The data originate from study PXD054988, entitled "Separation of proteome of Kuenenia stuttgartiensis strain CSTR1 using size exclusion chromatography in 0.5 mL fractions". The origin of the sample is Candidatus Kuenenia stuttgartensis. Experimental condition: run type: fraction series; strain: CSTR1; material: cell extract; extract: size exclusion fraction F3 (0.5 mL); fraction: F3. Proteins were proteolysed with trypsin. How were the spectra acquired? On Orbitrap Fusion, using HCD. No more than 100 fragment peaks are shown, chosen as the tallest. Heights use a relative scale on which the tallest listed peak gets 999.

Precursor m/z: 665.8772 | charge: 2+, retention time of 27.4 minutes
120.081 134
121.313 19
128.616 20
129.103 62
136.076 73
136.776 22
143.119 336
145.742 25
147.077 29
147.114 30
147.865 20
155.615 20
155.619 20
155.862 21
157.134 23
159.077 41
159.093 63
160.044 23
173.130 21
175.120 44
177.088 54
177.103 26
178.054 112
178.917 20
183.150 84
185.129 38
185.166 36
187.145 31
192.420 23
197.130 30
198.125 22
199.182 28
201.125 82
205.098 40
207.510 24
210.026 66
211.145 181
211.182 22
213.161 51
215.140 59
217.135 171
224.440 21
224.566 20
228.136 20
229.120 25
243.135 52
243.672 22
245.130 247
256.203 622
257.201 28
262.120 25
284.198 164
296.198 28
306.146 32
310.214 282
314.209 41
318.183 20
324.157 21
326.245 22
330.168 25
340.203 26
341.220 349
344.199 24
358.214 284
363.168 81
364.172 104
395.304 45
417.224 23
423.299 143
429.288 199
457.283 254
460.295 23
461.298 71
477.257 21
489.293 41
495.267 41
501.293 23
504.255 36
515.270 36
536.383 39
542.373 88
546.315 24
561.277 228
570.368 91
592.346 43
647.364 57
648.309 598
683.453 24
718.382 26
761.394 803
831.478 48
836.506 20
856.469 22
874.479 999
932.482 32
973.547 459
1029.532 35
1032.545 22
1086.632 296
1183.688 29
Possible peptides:
1. FPLVIISGSGGGAR [0.99]
Mods: none; Molecular formula: C60H99N17O17; Mass error: -0.5 ppm; Intensity explained: 63%; Bonds covered: 10 of 13; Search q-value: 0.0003; Protein match: Acetyl-coenzyme A carboxylase carboxyl transferase subunit beta (accD, Q1PZ78); Protein's organism: Kuenenia stuttgartiensis; Measured neutral mass: 1329.740 Da; Stretches of unproven order: G10-A13
Fragment matches: 120.081 Imm-F | 173.130 internal-IS-CO | 175.120 y1 | 183.150 internal-PL-CO | 185.166 internal-LV-CO | 201.125 internal-IS | 211.145 internal-PL | 213.161 internal-LV | 217.135 a2 | 245.130 b2 | 296.198 internal-IIS-H2O | 310.214 internal-PLV | 314.209 internal-IIS | 326.245 internal-LVI | 340.203 b3-H2O | 358.214 b3 | 417.224 y5 | 423.299 internal-PLVI | 429.288 a4 | 457.283 b4 | 504.255 y6 | 536.383 internal-PLVII | 542.373 a5 | 561.277 y7 | 570.368 b5 | 592.346 y13++ | 648.309 y8 | 683.453 b6 | 761.394 y9 | 856.469 y10-H2O | 874.479 y10 | 973.547 y11 | 1086.632 y12 | 1183.688 y13